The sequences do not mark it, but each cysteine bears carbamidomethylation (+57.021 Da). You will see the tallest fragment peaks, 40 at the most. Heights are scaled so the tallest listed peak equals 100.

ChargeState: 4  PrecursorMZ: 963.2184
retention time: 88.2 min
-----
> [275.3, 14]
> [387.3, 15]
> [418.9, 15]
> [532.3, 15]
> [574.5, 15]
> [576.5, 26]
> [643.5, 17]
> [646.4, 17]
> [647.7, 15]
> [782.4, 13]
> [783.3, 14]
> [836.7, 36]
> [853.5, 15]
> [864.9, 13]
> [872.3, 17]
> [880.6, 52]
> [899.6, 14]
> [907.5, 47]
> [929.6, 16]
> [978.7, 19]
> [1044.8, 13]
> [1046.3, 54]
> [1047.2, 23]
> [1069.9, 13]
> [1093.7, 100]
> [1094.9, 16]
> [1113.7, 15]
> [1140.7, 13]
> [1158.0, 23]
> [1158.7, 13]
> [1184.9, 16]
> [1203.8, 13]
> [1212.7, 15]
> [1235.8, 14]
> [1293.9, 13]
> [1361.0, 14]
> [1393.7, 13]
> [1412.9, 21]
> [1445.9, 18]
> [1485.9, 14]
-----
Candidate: LDSSQDGWHSWLIEHLWPQGPSTVDAAFLWDKK
Posterior probability: 90%
Mods: none
Elemental formula: C179H253N45O51
Theoretical neutral mass: 3848.8587 Da
Intensity explained: 56%
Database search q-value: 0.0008
Peak assignments: 275.3 (y2) | 576.5 (y4) | 836.7 (y6) | 418.9 (y6^2+) | 907.5 (y7) | 978.7 (y8) | 1093.7 (y9) | 1293.9 (y11) | 880.6 (y16^2+) | 1412.9 (y24^2+) | 646.4 (b6) | 1113.7 (b10) | 1046.3 (b17^2+) | 1158.7 (b19^2+) | 1235.8 (b21^2+) | 853.5 (b22^3+)

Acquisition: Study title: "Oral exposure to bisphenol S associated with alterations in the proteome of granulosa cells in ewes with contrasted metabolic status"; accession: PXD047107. The sample was taken from Ovis aries. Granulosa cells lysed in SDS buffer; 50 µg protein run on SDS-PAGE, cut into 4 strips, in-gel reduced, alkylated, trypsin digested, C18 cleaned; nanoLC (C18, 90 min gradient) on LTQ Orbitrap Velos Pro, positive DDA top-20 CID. The proteins had been digested by trypsin. Tandem mass spectra were obtained on LTQ Orbitrap Velos. MS2 resolution: low (0.5 m/z tolerance).